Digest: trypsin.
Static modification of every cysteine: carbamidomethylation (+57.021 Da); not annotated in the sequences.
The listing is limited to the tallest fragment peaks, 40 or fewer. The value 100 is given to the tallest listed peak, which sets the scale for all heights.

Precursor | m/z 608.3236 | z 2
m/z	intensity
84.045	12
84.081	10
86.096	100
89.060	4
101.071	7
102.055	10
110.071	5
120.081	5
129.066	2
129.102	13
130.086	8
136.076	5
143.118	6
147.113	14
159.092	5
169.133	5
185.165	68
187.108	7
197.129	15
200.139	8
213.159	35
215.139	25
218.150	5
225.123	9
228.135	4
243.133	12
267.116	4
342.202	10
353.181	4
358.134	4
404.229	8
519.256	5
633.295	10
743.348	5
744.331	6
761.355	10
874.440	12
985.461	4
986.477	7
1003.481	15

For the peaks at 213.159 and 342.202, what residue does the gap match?
Gap of 129.043 observed, consistent with residue mass 129.043 for glutamate (E).

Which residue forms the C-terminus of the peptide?
The residue is lysine (K).

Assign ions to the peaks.
immonium E-H2O at 84.05, immonium K-NH3 at 84.08, immonium L/I at 86.10, immonium Q at 101.07, immonium E at 102.06, y1-H2O at 129.10, y1-NH3 at 130.09, y1 at 147.11, immonium W at 159.09, a2 at 185.17, y2-H2O at 200.14, b2 at 213.16, internal-LE-CO at 215.14, y2 at 218.15, internal-LE-H2O at 225.12, internal-LE at 243.13, b3 at 342.20, internal-QND at 358.13, y3 at 404.23, y4 at 519.26, y5 at 633.30, y6-H2O at 743.35, y6-NH3 at 744.33, y6 at 761.36, y7 at 874.44, y8 at 1003.48

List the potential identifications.
VLEIQNDWAK
Confidence: confident
Not ruled out: none

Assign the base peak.
Ion: immonium L/I. m/z: 86.096. Corresponds to the immonium ion of leucine or isoleucine.

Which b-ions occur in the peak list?
b2 and b3.

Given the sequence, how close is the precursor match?
Theoretical m/z 608.3220; mass error +2.6 ppm.